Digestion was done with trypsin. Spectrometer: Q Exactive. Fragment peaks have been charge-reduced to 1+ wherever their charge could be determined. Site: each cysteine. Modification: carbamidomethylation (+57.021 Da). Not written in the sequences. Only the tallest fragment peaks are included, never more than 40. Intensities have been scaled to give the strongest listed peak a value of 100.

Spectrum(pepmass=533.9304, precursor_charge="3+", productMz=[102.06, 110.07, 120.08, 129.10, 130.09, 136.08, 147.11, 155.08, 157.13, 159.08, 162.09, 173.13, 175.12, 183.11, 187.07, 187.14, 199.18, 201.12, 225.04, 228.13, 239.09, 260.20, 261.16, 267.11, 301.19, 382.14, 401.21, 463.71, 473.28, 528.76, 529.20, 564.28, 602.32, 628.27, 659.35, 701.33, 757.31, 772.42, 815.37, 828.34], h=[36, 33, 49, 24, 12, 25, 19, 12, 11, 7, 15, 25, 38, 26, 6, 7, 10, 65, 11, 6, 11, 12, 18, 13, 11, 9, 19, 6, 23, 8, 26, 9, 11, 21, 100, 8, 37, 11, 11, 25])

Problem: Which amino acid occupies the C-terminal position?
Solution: The residue is arginine (R).

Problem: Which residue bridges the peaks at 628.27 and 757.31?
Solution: Difference 129.04, in line with glutamate (E) (residue mass 129.04).

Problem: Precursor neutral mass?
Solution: A neutral mass of 1598.769 Da follows from (m/z − 1.00728) × 3.

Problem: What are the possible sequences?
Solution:
  HEDFVEAIGEVQAR: 0.99

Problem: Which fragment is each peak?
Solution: E immonium at 102.06; H immonium at 110.07; F immonium at 120.08; internal GE-CO at 159.08; y(1) at 175.12; internal GE at 187.07; internal VQ at 228.13; b(2) at 267.11; b(3) at 382.14; y(4) at 473.28; b(4) at 529.20; y(5) at 602.32; b(5) at 628.27; y(6) at 659.35; b(6) at 757.31; y(7) at 772.42; b(7) at 828.34

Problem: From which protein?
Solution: 26S proteasome regulatory subunit 6A (DASC09_052740, A0AAV5QTW8, Saccharomycopsis crataegensis), residues 422 to 435.